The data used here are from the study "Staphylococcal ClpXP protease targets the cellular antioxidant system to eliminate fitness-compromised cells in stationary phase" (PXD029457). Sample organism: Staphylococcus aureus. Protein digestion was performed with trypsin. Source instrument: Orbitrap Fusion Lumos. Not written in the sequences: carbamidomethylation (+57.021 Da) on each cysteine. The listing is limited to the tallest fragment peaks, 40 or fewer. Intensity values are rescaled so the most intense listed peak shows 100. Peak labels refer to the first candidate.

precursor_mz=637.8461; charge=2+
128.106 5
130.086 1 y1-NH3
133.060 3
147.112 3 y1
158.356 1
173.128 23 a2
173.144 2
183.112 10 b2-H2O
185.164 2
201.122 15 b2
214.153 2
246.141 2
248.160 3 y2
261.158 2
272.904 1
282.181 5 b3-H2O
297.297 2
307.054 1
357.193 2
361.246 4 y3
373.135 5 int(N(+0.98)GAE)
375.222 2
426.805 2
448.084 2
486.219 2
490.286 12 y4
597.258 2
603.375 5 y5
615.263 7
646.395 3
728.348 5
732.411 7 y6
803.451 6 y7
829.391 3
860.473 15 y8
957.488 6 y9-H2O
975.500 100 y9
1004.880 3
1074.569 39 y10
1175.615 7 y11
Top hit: VTVN(+0.98)GAEIELTK
ID confidence: very high
PTMs: deamidation on N4
Chemical formula: C55H95N13O21
Cleavages seen: 11 of 11
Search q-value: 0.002
Residues whose order the peaks leave open: none